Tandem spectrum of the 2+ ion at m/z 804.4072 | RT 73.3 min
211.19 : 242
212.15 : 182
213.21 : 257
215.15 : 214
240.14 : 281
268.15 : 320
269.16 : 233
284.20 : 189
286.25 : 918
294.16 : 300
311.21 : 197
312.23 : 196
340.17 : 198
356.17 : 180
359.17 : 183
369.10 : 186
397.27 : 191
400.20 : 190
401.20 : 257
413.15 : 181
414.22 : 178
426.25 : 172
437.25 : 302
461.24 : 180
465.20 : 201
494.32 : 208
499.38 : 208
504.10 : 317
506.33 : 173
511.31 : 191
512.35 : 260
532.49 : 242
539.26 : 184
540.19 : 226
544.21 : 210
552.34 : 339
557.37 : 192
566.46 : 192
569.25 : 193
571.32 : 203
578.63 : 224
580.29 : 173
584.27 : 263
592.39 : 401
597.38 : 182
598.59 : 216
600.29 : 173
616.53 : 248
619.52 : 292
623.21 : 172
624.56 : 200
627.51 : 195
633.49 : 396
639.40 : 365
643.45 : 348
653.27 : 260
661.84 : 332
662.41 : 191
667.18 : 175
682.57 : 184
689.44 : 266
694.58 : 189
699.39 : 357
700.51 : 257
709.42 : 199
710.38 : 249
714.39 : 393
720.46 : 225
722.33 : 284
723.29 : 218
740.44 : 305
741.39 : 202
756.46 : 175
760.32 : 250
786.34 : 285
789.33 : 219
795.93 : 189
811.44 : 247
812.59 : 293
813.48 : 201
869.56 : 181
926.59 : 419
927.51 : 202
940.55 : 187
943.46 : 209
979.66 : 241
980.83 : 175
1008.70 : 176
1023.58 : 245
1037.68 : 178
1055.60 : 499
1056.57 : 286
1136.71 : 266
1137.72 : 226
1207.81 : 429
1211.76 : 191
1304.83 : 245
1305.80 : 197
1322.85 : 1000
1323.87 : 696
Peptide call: GPIENLFDHIADPVA 50%; else GPIENLFDHLADPVA 50%
I/L variants: identical fragment masses.
Fragment matches, assuming the first: 286.25 y3, 401.20 y4, 722.33 y7, 1211.76 y11, 268.15 b3, 397.27 b4, 511.31 b5, 624.56 b6, 1023.58 b9, 1136.71 b10, 1207.81 b11, 1322.85 b12, 494.32 b5-NH3, 869.56 b8-NH3, 240.14 a3, 661.84 b12^2 or y12-H2O^2, 1137.72 b10 M+1, 1323.87 b12 M+1

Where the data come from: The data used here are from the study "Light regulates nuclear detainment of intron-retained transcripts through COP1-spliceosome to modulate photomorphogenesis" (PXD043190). Biological source: Arabidopsis thaliana. Recorded for this sample: genotype: DCS4 overexpression (Flag tag); treatment: immunoprecipitation bait DCS4 (Flag tag). Proteolytic enzyme: trypsin. Fragmentation was carried out by HCD, with Orbitrap Fusion as the instrument. Expect fragment mass errors of up to 0.5 m/z.